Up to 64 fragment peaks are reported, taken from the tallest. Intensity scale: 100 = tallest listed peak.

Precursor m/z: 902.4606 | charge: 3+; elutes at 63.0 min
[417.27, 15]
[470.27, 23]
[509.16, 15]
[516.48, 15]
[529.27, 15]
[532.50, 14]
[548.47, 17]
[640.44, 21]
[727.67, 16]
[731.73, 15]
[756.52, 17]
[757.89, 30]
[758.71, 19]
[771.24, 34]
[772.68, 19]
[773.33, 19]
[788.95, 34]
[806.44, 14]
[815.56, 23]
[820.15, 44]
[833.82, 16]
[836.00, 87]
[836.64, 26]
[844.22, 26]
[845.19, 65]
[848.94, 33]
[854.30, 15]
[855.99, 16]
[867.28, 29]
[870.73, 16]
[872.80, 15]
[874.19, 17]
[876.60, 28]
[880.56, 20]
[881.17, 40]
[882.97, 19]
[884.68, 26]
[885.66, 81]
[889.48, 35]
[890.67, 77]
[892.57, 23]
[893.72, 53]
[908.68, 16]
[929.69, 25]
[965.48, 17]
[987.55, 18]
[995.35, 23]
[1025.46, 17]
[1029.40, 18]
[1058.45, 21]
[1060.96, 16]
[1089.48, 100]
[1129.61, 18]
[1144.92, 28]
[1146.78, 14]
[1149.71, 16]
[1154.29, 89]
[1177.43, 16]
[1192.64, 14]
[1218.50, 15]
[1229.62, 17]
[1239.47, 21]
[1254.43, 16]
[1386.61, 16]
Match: SLAQEGM[Oxidation]DDLDSKAVAQGIEDAIGKK (90%)
Mods: oxidation on M7
Calculated mass: 2704.3225 Da
Precursor error: +13.8 ppm
Intensity explained: 22%
Backbone bonds with an ion: 7 of 25
Measured neutral mass: 2704.360 Da
Stretches of unproven order: S1-L2, A3-E5, M7-D8, D9-D11, S12-V15, A16-D21, A22-K26
Peak identities:
m/z 516.48: y5
m/z 1129.61: y11
m/z 757.89: y15(2+)
m/z 929.69: y18(2+)
m/z 1060.96: y20(2+)
m/z 1089.48: y21(2+)
m/z 836.00: y24(3+)
m/z 529.27: b5
m/z 788.95: b15(2+)
m/z 815.56: y16(2+) or b16-18(2+)
m/z 1058.45: y10 or b10-18

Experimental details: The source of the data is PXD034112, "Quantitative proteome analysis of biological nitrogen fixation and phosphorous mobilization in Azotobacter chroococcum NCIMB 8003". Sample conditions: organism: Azotobacter chroococcum; strain: NCIMB 8003; material: cells. Digestion was done with trypsin. Acquisition details: instrument Orbitrap Fusion, fragmentation CID. Low-resolution MS/MS; allow 0.5 m/z on fragment masses.